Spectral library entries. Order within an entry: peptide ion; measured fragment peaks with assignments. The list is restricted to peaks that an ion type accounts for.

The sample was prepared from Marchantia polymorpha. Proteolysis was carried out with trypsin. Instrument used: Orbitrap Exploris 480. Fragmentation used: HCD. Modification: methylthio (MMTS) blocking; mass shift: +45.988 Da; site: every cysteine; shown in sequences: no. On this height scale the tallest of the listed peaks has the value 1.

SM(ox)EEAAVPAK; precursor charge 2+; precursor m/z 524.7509
129.102 (0.134) <y(1)-H2O>;
130.086 (0.093) <y(1)-NH3>;
141.102 (0.047) <PA-CO internal>;
143.081 (0.122) <AA internal>;
147.113 (0.226) <y(1)>;
169.097 (0.073) <PA internal>;
171.076 (0.178) <b(2)-CH4SO>;
218.150 (0.090) <y(2)>;
235.074 (0.226) <b(2)>;
272.125 (0.042) <EAA internal>;
300.118 (0.063) <b(3)-CH4SO>;
315.202 (1.000) <y(3)>;
364.117 (0.096) <b(3)>;
401.168 (0.052) <EEAA internal>;
414.269 (0.060) <y(4)>;
485.308 (0.045) <y(5)>;
492.754 (0.089) <precursor-CH4SO++>;
556.346 (0.101) <y(6)>;
685.388 (0.097) <y(7)>;
814.429 (0.217) <y(8)>
How sure: 99%

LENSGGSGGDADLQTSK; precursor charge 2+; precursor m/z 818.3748
129.102 (0.293) <y(1)-H2O>;
130.086 (0.268) <y(1)-NH3>;
147.113 (0.442) <y(1)>;
174.087 (0.239) <NS-CO internal>;
184.071 (0.093) <NS-H2O internal>;
202.082 (0.548) <NS internal>;
215.139 (0.895) <a(2)>;
216.098 (0.112) <EN-CO internal>;
226.082 (0.169) <EN-H2O internal>;
234.144 (0.332) <y(2)>;
243.134 (0.912) <b(2)>;
244.093 (0.111) <EN internal>;
316.125 (0.105) <NSGG internal>;
335.192 (0.593) <y(3)>;
357.176 (0.363) <b(3)>;
359.121 (0.100) <GDAD internal>;
445.241 (0.099) <y(4)-H2O>;
446.224 (0.152) <y(4)-NH3>;
463.250 (0.452) <y(4)>;
576.333 (0.572) <y(5)>;
691.361 (0.308) <y(6)>;
762.402 (0.428) <y(7)>;
877.424 (0.201) <y(8)>;
934.444 (0.454) <y(9)>;
991.467 (0.981) <y(10)>;
1078.502 (0.544) <y(11)>;
1117.505 (0.097) <y(12)-H2O>;
1135.521 (0.726) <y(12)>;
1174.529 (0.154) <y(13)-H2O>;
1192.542 (1.000) <y(13)>;
1279.575 (0.492) <y(14)>;
1376.601 (0.096) <y(15)-NH3>;
1393.619 (0.298) <y(15)>
How sure: 99%

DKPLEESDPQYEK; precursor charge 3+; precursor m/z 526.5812
129.102 (0.562) <y(1)-H2O>;
130.086 (0.097) <y(1)-NH3>;
136.075 (0.113) <imm. Y>;
147.113 (0.248) <y(1)>;
183.149 (0.240) <PL-CO internal>;
211.144 (0.172) <PL internal>;
226.118 (0.563) <b(2)-H2O>;
244.129 (0.117) <b(2)>;
276.155 (0.098) <y(2)>;
332.668 (0.582) <y(5)++>;
340.186 (0.239) <PLE internal>;
389.182 (0.112) <PQY internal>;
439.218 (0.372) <y(3)>;
454.265 (0.136) <b(4)>;
469.229 (0.122) <PLEE internal>;
518.225 (0.128) <PQYE internal>;
550.250 (0.116) <y(4)-NH3>;
567.275 (0.144) <y(4)>;
583.307 (0.131) <b(5)>;
664.327 (1.000) <y(5)>;
671.287 (0.109) <PLEESD internal>;
712.349 (0.103) <b(6)>;
779.358 (0.095) <y(6)>;
866.388 (0.116) <y(7)>
How sure: 99%

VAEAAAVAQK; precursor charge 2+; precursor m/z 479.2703
129.102 (0.176) <y(1)-H2O>;
130.086 (0.050) <y(1)-NH3>;
143.081 (0.063) <AA internal>;
143.118 (1.000) <a(2)>;
147.112 (0.145) <y(1)>;
171.112 (0.950) <b(2)>;
173.092 (0.168) <AE-CO internal>;
183.076 (0.050) <AE-H2O internal>;
200.103 (0.090) <AQ internal>;
201.087 (0.280) <AE internal>;
214.118 (0.067) <AAA internal>;
242.149 (0.096) <AAV internal>;
254.113 (0.054) <AEA-H2O internal>;
257.160 (0.103) <y(2)-H2O>;
258.144 (0.184) <y(2)-NH3>;
272.123 (0.175) <AEA internal>;
275.171 (0.163) <y(2)>;
300.155 (0.188) <b(3)>;
313.186 (0.138) <AAAV internal>;
343.160 (0.182) <AEAA internal>;
346.208 (0.498) <y(3)>;
371.192 (0.057) <b(4)>;
414.234 (0.042) <a(5)>;
424.219 (0.077) <b(5)-H2O>;
442.227 (0.105) <b(5)>;
445.276 (0.254) <y(4)>;
513.265 (0.123) <b(6)>;
516.313 (0.303) <y(5)>;
587.350 (0.374) <y(6)>;
658.387 (0.499) <y(7)>;
769.419 (0.095) <y(8)-H2O>;
787.429 (0.542) <y(8)>;
858.466 (0.393) <y(9)>
How sure: 99%

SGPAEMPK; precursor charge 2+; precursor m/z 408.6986
127.086 (0.195) <GP-CO internal>;
129.102 (0.249) <y(1)-H2O>;
130.086 (0.089) <y(1)-NH3>;
141.102 (0.161) <PA-CO internal>;
145.061 (0.377) <b(2)>;
147.112 (0.247) <y(1)>;
155.081 (0.113) <GP internal>;
169.097 (0.169) <PA internal>;
201.086 (0.036) <AE internal>;
224.103 (0.029) <b(3)-H2O>;
226.118 (0.031) <GPA internal>;
226.154 (0.131) <y(2)-H2O>;
242.113 (0.055) <b(3)>;
244.165 (0.787) <y(2)>;
298.139 (0.317) <PAE internal>;
336.672 (1.000) <y(6)++>;
365.183 (0.082) <y(7)++>;
375.205 (0.225) <y(3)>;
429.179 (0.166) <PAEM internal>;
486.237 (0.056) <y(4)-H2O>;
504.247 (0.204) <y(4)>;
526.231 (0.042) <PAEMP internal>;
575.284 (0.759) <y(5)>;
672.337 (0.258) <y(6)>;
729.361 (0.063) <y(7)>
How sure: 99%